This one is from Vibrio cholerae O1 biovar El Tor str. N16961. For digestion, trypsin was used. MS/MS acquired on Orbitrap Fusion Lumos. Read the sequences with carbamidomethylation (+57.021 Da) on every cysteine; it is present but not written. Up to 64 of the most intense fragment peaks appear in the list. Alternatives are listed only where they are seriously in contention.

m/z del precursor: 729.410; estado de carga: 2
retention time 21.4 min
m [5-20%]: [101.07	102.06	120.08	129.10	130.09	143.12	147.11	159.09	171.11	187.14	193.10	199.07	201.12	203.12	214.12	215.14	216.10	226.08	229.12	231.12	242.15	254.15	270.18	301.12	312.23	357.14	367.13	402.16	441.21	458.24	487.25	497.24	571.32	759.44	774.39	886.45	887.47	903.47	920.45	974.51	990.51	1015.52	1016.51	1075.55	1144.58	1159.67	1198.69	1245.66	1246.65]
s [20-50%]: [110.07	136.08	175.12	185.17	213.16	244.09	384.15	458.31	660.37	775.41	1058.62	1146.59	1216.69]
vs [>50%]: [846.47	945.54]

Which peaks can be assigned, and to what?
175.12 [y1]; 458.24 [y4]; 571.32 [y5]; 775.41 [y7]; 903.47 [y8]; 974.51 [y9]; 1075.55 [y10]; 1146.59 [y11]; 1245.66 [y12]; 213.16 [b2]; 312.23 [b3]; 441.21 [y4-NH3]; 886.45 [y8-NH3]; 185.17 [a2]; 270.18 [internal VVA]; 101.07 [immonium Q]; 120.08 [immonium F]

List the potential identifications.
1) IVVATAQGFLPADR, very strong, 99%
Apparently also in the isolation window: NEGTIVSVSDGIIR/2 at m/z 730.39, with 244.09 [b2]; 301.12 [b3]; 402.16 [b4]; 458.31 [y4]; 660.37 [y6]; 759.44 [y7]; 846.47 [y8]; 945.54 [y9]; 1058.62 [y10]; 1159.67 [y11]; 1216.69 [y12]